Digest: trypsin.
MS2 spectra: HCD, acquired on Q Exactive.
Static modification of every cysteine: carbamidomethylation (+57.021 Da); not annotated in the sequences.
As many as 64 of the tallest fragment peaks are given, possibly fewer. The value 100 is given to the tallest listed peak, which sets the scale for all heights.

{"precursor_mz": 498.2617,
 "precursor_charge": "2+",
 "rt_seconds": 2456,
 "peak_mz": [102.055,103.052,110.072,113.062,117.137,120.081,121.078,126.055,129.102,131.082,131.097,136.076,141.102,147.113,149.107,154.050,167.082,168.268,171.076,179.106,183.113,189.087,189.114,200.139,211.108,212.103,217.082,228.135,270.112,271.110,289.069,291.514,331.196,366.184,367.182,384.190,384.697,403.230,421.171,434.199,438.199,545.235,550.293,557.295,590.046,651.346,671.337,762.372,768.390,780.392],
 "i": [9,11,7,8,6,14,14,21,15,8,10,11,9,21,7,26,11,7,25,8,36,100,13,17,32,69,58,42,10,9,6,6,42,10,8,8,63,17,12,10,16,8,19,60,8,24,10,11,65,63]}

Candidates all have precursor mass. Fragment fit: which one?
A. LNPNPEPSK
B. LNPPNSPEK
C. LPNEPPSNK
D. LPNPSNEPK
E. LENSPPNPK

Result: A, LNPNPEPSK. Matched b and y ions by option: 8 for A, 5 for B, 2 for C, 2 for D and 2 for E.

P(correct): 0.99
Interpreted peaks: 102.055 is imm E, 129.102 is y1-H2O, 147.113 is y1, 200.139 is a2, 211.108 is b2-NH3, 228.135 is b2, 331.196 is y3, 384.697 is y7 2+, 438.199 is PNPE internal, 557.295 is y5, 671.337 is y6, 762.372 is b7, 768.390 is y7